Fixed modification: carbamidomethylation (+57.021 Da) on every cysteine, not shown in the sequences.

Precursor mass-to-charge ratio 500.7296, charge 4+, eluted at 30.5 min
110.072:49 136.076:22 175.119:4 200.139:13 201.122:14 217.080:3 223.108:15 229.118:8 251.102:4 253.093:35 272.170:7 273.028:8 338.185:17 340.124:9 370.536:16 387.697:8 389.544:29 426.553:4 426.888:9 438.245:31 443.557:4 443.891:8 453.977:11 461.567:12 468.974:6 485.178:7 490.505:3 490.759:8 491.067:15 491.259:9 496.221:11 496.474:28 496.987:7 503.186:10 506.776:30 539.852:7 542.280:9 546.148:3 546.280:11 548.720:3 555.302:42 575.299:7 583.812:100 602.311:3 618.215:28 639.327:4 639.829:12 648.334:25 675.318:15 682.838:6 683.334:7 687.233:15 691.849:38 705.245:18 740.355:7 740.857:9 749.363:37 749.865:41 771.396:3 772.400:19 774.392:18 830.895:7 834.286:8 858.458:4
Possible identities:
* HDSYDSEGPHGLRYNPR (confident)
Precursor error: -2.0 ppm | Source protein: Gamma-glutamylaminecyclotransferase (GGACT, Q9BVM4) | Residues: 134-150 | Species: Homo sapiens | Stretches of unproven order: H1-D2, G11-N15
Ions assigned:
175.119: y1
272.170: y2
438.245: y7(2+)
506.776: y8(2+)
338.185: y8(3+)
555.302: y9(2+)
370.536: y9(3+)
583.812: y10(2+)
389.544: y10(3+)
648.334: y11(2+)
691.849: y12(2+)
461.567: y12(3+)
749.363: y13(2+)
830.895: y14(2+)
253.093: b2
340.124: b3
503.186: b4
618.215: b5
705.245: b6
834.286: b7
858.458: y7-NH3
575.299: y10-NH3(2+)
639.327: y11-H2O(2+)
682.838: y12-H2O(2+)
683.334: y12-NH3(2+)
740.355: y13-H2O(2+)
740.857: y13-NH3(2+)
485.178: b4-H2O
687.233: b6-H2O
496.474: parent-NH3(4+)
217.080: int. SE
223.108: int. SY-CO
251.102: int. SY
110.072: H immonium
136.076: Y immonium
749.865: y13(2+)+i

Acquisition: The biological source of the sample is Homo sapiens. The fragments were produced by HCD.